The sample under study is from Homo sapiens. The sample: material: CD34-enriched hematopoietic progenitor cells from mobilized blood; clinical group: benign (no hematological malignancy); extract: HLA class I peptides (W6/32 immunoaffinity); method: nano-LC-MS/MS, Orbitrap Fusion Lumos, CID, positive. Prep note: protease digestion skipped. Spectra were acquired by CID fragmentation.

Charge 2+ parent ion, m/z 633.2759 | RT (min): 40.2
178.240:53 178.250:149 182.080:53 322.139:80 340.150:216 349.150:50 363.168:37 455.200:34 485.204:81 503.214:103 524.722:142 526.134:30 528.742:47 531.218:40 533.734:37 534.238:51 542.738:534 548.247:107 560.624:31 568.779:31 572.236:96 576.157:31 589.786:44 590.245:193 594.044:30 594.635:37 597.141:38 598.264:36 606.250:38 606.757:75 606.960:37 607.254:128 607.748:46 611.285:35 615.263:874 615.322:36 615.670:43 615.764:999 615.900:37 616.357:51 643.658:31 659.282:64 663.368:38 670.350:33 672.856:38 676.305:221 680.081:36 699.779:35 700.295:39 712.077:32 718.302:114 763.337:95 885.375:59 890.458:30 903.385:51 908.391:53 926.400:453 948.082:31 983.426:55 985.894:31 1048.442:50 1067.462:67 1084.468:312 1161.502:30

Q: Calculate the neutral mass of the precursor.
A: 1264.537 Da, found by subtracting 1.00728 from the m/z and multiplying the difference by 2.

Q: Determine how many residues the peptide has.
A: Its length is 11 residues.

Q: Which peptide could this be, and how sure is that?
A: QAYGQQSYGTY
Probability: 99%

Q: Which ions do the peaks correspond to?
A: [(182.080, "y1"), (322.139, "y3-H2O"), (340.150, "y3"), (349.150, "YGQ internal"), (363.168, "b3"), (485.204, "y4-H2O"), (503.214, "y4"), (531.218, "b5-NH3"), (548.247, "b5"), (572.236, "y5-H2O"), (590.245, "y5"), (659.282, "b6-NH3"), (676.305, "b6"), (700.295, "y6-H2O"), (718.302, "y6"), (763.337, "b7"), (885.375, "y8-H2O"), (903.385, "y8"), (908.391, "b8-H2O"), (926.400, "b8"), (983.426, "b9"), (1048.442, "y9-H2O"), (1084.468, "b10")]

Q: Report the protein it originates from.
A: RNA-binding protein EWS (EWSR1, Q01844), residues 34 to 44.

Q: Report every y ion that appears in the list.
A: y1, y3, y4, y5, y6 and y8.

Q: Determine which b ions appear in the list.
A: b3, b5, b6, b7, b8, b9 and b10.

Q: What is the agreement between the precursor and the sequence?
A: Theory gives m/z 633.2753; the error is then +1.0 ppm.